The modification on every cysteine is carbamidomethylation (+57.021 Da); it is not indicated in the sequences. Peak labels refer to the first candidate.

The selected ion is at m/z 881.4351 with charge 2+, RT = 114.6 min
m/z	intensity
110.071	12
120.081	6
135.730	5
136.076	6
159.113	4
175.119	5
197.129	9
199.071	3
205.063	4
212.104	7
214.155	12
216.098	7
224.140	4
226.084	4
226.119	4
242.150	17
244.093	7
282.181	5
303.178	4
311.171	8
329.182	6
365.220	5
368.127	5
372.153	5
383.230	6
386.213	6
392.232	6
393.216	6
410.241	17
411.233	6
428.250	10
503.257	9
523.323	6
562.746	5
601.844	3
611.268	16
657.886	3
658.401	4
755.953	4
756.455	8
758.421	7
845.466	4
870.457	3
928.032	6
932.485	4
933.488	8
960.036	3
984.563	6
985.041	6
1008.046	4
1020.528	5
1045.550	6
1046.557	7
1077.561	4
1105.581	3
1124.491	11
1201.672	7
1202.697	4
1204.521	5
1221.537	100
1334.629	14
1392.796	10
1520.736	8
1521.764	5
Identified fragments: 175.119 -> y1; 303.178 -> y2; 503.257 -> y4; 1124.491 -> y9; 562.746 -> y9^2+; 1221.537 -> y10; 611.268 -> y10^2+; 1334.629 -> y11; 1520.736 -> y13; 242.150 -> b2; 329.182 -> b3; 428.250 -> b4; 1204.521 -> y10-NH3; 224.140 -> b2-H2O; 311.171 -> b3-H2O; 410.241 -> b4-H2O; 523.323 -> b5-H2O; 214.155 -> a2; 120.081 -> imm. F
Assignment: QLSVIPPMMFDAEQR
Estimated probability: 0.99
Modifications: none
Calculated mass: 1760.8590 Da
Share of listed intensity explained: 51%
Species: Mus musculus
Residues whose order the peaks leave open: Q1-L2, P7-D11, A12-E13

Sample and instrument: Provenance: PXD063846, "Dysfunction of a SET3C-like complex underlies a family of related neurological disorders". Source organism: Mus musculus. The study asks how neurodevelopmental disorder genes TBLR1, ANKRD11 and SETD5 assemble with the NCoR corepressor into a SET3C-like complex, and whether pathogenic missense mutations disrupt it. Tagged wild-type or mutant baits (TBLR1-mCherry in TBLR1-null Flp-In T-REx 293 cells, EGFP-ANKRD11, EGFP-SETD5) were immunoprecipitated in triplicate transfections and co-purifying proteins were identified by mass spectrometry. Recorded for this sample: strain: Flp-In T-REx 293; material: cells; genotype: TBLR1 knockout; treatment: bait: wild-type TBLR1-mCherry. Proteins were cut into peptides with trypsin. For these spectra the fragmentation method was HCD.